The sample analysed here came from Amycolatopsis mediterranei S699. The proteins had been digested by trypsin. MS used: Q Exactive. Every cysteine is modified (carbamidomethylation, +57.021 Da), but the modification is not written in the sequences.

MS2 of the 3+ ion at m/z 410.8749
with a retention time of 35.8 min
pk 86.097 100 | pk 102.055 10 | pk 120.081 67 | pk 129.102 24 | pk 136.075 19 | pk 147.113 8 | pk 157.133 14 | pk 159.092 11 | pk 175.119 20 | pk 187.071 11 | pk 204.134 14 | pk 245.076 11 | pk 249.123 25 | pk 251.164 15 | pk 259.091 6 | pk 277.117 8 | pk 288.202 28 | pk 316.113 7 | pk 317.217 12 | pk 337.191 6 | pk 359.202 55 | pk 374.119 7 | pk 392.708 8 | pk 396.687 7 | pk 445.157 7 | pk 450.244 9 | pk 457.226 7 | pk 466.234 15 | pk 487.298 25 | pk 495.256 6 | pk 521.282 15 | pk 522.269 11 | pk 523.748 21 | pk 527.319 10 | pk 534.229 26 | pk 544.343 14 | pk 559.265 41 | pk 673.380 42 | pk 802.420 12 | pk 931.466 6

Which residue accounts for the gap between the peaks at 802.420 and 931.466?
The gap comes to 129.046. The residue that fits is glutamate (E), residue mass 129.043.

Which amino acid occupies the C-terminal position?
R (arginine).

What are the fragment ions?
175.12: y1+ +R, 359.20: y3+ +PS, 487.30: y4+ +K, 673.38: y5+ +W, 337.19: y5++, 802.42: y6+ +E, 931.47: y7+ +E, 466.23: y7++, 523.75: y8++ +D, 559.27: y9++ +A, 392.71: y6-H2O++, 457.23: y7-H2O++, 157.13: a2+, 187.07: int. AD, 245.08: int. DE, 259.09: int. EE, 316.11: int. ADE, 374.12: int. DEE, 445.16: int. ADEE, 86.10: immonium L/I, 102.06: immonium E, 159.09: immonium W

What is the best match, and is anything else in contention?
- IADEEWKPSR (99%)

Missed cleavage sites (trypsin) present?
No, none.

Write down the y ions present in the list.
y1, y3, y4, y5, y6, y7, y8 and y9.

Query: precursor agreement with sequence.
Error -1.0 ppm vs. calculated m/z 410.8753.